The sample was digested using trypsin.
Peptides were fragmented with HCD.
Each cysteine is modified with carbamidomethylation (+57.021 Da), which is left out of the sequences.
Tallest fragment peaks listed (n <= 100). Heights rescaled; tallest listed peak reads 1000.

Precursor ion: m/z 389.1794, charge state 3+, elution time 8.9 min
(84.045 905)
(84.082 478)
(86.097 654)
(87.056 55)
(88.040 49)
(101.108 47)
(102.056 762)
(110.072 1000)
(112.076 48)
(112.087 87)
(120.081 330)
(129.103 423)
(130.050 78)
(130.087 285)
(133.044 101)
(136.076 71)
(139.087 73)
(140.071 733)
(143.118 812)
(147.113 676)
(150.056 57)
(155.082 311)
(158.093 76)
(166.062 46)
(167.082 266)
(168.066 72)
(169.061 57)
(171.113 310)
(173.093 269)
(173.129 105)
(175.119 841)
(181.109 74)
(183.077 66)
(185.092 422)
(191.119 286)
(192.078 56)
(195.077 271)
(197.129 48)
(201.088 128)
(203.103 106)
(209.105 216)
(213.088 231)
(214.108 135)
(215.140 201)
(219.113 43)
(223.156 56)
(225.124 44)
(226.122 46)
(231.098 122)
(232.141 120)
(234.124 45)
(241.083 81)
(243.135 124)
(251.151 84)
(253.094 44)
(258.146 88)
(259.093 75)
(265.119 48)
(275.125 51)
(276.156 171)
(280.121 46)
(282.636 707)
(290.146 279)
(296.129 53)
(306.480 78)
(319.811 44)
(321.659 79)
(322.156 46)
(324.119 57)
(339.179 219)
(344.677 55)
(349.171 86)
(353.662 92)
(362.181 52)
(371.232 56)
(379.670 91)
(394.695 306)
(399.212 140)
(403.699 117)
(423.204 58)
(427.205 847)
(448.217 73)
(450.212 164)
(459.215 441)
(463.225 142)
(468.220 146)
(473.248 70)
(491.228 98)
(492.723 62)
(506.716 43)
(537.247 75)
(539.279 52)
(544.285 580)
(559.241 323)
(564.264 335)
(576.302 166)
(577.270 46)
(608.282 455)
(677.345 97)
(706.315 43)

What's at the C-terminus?
Arginine (R).

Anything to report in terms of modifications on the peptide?
Modifications to report: none.

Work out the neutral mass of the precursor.
The calculation (m/z − 1.00728) × 3 returns 1164.516 Da.

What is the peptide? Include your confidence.
ETEELHHDR (high, 99%)

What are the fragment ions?
* 84.045 = E-18 immonium
* 86.097 = L/I immonium
* 88.040 = D immonium
* 102.056 = a1
* 110.072 = H immonium
* 112.087 = R-17 immonium
* 158.093 = y1-17
* 175.119 = y1
* 203.103 = a2
* 213.088 = b2-18
* 214.108 = y3^2
* 231.098 = b2
* 282.636 = y4^2
* 290.146 = y2
* 339.179 = y5^2
* 394.695 = y6-18^2
* 403.699 = y6^2
* 427.205 = y3
* 459.215 = y7-18^2
* 468.220 = y7^2
* 564.264 = y4
* 677.345 = y5

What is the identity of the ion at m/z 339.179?
The signal at m/z 339.179 is annotated y5^2: the last 5 residues (LHHDR), charge 2+.

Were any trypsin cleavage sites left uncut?
No missed cleavages.